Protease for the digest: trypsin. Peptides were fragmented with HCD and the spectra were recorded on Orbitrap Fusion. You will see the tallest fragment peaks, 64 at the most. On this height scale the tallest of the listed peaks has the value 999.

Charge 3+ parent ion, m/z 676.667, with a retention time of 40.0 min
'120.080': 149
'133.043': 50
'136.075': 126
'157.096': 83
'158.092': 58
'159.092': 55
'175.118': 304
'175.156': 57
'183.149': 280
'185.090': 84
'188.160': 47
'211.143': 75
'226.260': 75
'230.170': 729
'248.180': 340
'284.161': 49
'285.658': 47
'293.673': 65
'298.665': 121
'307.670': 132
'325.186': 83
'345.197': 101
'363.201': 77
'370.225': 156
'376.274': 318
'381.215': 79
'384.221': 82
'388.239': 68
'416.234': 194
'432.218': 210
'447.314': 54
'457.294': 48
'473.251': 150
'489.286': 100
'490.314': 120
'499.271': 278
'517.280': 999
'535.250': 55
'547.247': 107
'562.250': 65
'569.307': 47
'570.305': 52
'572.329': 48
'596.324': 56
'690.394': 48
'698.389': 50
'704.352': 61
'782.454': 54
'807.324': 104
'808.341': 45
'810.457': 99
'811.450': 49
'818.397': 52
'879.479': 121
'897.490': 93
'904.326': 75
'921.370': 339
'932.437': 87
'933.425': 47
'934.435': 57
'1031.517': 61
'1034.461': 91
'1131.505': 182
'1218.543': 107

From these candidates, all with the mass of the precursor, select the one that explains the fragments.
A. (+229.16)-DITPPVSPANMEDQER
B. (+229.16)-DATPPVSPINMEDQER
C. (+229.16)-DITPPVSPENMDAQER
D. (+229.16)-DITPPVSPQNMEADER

B - (+229.16)-DATPPVSPINMEDQER. Matches (b and y ions) = 6 for A, 13 for B, 3 for C and 2 for D.

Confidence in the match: very strong
Ions assigned: 517.280 (b3) | 230.170 (tag ion) | 921.370 (y7) | 175.118 (y1) | 183.149 (internal-PI-CO) | 499.271 (b3-H2O) | 432.218 (y3) | 416.234 (b2) | 1131.505 (y9) | 879.479 (b7-H2O) | 1218.543 (y10) | 547.247 (y4) | 807.324 (y6) | 345.197 (b1) | 489.286 (a3) | 810.457 (b6) | 897.490 (b7) | 1034.461 (y8) | 185.090 (internal-SP) | 325.186 (internal-PIN) | 157.096 (internal-SP-CO) | 381.215 (internal-PPVS) | 211.143 (internal-PI) | 388.239 (a2) | 158.092 (y1-NH3) | 596.324 (b4-H2O) | 284.161 (internal-PVS)